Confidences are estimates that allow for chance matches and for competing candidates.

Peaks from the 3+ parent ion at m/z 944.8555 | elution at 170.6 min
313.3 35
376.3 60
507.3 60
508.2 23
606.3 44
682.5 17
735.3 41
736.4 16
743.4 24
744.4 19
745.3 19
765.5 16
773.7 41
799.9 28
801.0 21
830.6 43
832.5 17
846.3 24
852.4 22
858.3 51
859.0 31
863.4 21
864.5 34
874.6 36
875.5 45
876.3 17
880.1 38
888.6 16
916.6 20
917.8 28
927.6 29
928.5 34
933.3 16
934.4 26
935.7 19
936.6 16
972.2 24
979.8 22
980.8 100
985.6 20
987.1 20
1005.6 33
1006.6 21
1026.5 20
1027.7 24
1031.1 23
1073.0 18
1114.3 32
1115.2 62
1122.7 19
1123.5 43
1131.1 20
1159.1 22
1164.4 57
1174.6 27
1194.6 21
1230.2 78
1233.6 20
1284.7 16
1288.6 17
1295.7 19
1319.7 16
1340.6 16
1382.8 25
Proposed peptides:
1. LAYVAAGDLAPINAFIGGLAAQEVMK(+229.16), highly likely, 90%
Modified residues: a TMT 6/10/11-plex tag on K26 | Calculated monoisotopic mass: 2831.5458 Da | Mass error: -0.4 ppm | Bonds covered: 11 of 25 | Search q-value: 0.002 | Protein: Ubiquitin-like modifier-activating enzyme 1 (UBA1, P22314) | Position in protein: 386-411 | Taxon: Homo sapiens | Observed mass: 2831.545 Da
Peak identities:
313.3 35 none
376.3 60 y1
507.3 60 y2
508.2 23 y2 M+1
606.3 44 y3
682.5 17 none
735.3 41 y4
736.4 16 y4 M+1
743.4 24 b8-H2O
744.4 19 none
745.3 19 none
765.5 16 none
773.7 41 none
799.9 28 none
801.0 21 none
830.6 43 none
832.5 17 none
846.3 24 none
852.4 22 none
858.3 51 b18²⁺
859.0 31 none
863.4 21 y5
864.5 34 none
874.6 36 b9
875.5 45 none
876.3 17 none
880.1 38 none
888.6 16 none
916.6 20 y6-H2O
917.8 28 none
927.6 29 b10-H2O
928.5 34 none
933.3 16 none
934.4 26 y6
935.7 19 y16-H2O²⁺
936.6 16 none
972.2 24 none
979.8 22 none
980.8 100 none
985.6 20 b21²⁺
987.1 20 none
1005.6 33 y7
1006.6 21 y7 M+1
1026.5 20 none
1027.7 24 y18-H2O²⁺
1031.1 23 none
1073.0 18 none
1114.3 32 b23²⁺
1115.2 62 none
1122.7 19 y20²⁺
1123.5 43 none
1131.1 20 none
1159.1 22 none
1164.4 57 none
1174.6 27 none
1194.6 21 none
1230.2 78 none
1233.6 20 none
1284.7 16 none
1288.6 17 none
1295.7 19 none
1319.7 16 none
1340.6 16 b14
1382.8 25 none

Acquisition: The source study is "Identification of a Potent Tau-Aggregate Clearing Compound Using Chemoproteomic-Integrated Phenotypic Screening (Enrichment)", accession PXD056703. The sample derives from Homo sapiens. Conditions of this sample: strain: SH-SY5Y; material: cell lysate; extract: streptavidin enrichment of probe-labelled proteins. Protease used: trypsin. Tandem mass spectra were obtained on Orbitrap Fusion Lumos by means of CID fragmentation. Fragments were measured at unit resolution, so match them within 0.5 m/z.